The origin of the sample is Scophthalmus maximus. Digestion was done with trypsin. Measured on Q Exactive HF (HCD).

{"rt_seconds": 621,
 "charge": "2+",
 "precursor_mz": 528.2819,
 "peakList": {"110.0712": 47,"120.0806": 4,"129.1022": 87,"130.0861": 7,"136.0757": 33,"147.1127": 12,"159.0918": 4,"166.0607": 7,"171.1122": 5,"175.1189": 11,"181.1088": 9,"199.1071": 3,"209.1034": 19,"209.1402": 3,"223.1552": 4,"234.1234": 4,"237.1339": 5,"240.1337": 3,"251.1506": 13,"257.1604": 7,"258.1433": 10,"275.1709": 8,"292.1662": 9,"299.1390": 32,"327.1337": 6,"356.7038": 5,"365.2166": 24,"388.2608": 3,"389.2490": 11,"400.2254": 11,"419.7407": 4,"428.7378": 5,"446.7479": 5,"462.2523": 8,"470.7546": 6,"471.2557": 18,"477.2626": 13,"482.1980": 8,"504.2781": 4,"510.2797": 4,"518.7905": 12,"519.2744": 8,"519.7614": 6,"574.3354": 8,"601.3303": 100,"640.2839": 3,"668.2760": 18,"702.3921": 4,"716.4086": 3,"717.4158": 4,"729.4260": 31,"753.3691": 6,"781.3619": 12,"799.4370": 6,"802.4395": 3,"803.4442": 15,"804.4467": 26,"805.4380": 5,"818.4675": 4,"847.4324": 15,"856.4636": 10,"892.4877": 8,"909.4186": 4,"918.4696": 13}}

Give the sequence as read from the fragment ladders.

The precursor, m/z 528.2819 with charge state 2+, has neutral mass 1054.549 Da.

y ladder, read from the C-terminal end, beginning with water plus a proton (19.018):
y1 175.1189: +156.1011 = R
y3 389.2490: +214.1301 = a gap that fits L/I + T (order open)
y4 504.2781: +115.0291 = D
y5 601.3303: +97.0522 = P
y6 729.4260: +128.0957 = K
y7 892.4877: +163.0617 = Y
From: last y ion; to: whole peptide (MH+); difference: 163.07 = Y

Reading, N- to C-terminus: YYKPD{214.1301}R (unresolved stretches are given as masses).

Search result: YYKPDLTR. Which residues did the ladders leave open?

214.1301: LT, 214.132 by calculation
The whole peptide comes to 1054.545 Da, against 1054.549 measured.

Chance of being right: 0.99
Interpreted peaks: 136.0757 [immonium Y], 175.1189 [y_1+], 292.1662 [y_5-H2O++], 299.1390 [a_2+], 327.1337 [b_2+], 356.7038 [y_6-NH3++], 365.2166 [y_6++], 389.2490 [y_3+], 446.7479 [y_7++], 504.2781 [y_4+], 519.2744 [p-H2O++], 519.7614 [p-NH3++], 601.3303 [y_5+], 729.4260 [y_6+], 892.4877 [y_7+]
Likely also present: HAGTDWIQK/2 at m/z 528.27, with 147.1127 [y_1+], 209.1034 [b_2+], 275.1709 [y_2+], 482.1980 [b_5+], 574.3354 [y_4+], 668.2760 [b_6+], 781.3619 [b_7+], 847.4324 [y_7+], 909.4186 [b_8+], 918.4696 [y_8+]